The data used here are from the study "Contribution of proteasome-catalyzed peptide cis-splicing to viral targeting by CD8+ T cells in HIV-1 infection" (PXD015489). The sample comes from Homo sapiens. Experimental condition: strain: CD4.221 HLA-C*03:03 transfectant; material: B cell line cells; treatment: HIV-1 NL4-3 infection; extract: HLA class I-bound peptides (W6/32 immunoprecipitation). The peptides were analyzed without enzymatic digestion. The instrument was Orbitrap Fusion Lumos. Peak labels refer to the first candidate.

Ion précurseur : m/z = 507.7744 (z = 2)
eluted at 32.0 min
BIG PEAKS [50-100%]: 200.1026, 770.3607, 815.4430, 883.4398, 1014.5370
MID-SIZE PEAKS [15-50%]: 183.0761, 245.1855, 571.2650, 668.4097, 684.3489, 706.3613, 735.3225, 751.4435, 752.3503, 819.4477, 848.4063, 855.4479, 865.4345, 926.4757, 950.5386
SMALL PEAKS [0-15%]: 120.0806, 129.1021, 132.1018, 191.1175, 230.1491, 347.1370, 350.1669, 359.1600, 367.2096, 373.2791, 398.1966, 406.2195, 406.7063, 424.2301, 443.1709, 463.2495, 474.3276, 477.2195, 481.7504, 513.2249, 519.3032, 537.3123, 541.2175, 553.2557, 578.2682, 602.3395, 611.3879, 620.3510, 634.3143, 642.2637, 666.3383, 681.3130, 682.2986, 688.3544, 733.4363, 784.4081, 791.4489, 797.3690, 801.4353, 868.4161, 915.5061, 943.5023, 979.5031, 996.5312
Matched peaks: y1 +L (132.1018), y2 +I (245.1855), y3 +K (373.2791), y4 +T (474.3276), y5 +H (611.3879), y6 +G (668.4097), y7 +M(+15.99) (815.4430), y8 +Q (943.5023), b2 +AQ (200.1026), b3 +M(+15.99) (347.1370), b5 +GH (541.2175), b6 +T (642.2637), b7 +K (770.3607), b8 +I (883.4398), y7-CH4SO (751.4435), y8-NH3 (926.4757), y8-H2O^2 (463.2495), b2-NH3 (183.0761), b5-CH4SO (477.2195), b6-CH4SO (578.2682), b7-CH4SO (706.3613), b7-H2O (752.3503), b8-CH4SO (819.4477), b8-H2O (865.4345), a5 (513.2249), a8 (855.4479), parent (1014.5370), internal TK (230.1491), internal HTK (367.2096), internal GHTK (424.2301), internal M(+15.99)GHT (443.1709)
Leading candidate: AQM(+15.99)GHTKIL (high, 99%)
Modified residues: oxidation on M3; Elemental formula: C43H75N13O13S; Theoretical neutral mass: 1013.5328 Da; Precursor error: +1.4 ppm; Intensity explained: 68%; Bond coverage: 8 of 8; Source protein: Ankyrin repeat and SOCS box protein 3 (ASB3, Q9Y575); Observed mass: 1013.534 Da; Order not shown by the fragments: none